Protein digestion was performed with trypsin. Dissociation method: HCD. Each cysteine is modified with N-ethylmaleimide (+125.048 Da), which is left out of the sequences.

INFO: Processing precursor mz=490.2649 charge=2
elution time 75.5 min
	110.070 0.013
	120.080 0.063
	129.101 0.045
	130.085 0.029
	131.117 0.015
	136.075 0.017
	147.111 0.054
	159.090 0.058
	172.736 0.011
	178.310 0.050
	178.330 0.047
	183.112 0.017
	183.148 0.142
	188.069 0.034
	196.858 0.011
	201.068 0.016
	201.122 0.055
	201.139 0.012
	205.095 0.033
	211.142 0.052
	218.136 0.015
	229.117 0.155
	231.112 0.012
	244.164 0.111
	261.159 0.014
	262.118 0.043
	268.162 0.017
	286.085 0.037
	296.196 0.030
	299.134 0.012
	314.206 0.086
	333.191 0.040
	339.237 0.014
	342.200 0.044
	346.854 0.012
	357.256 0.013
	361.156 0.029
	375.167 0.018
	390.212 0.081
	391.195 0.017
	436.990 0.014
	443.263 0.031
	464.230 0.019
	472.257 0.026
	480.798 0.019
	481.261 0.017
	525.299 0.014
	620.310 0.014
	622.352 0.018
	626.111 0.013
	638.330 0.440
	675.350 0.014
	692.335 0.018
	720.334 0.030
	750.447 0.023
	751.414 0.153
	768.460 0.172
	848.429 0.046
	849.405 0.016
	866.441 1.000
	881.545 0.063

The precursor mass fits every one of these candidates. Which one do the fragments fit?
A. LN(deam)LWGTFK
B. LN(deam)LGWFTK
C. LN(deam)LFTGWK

C.

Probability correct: 99%
Fragment matches: 147.111 -> y1; 333.191 -> y2; 390.212 -> y3; 638.330 -> y5; 751.414 -> y6; 866.441 -> y7; 229.117 -> b2; 342.200 -> b3; 129.101 -> y1-H2O; 130.085 -> y1-NH3; 620.310 -> y5-H2O; 848.429 -> y7-H2O; 849.405 -> y7-NH3; 201.122 -> a2; 314.206 -> a3; 481.261 -> p-H2O 2+; 261.159 -> int LF; 120.080 -> imm F; 159.090 -> imm W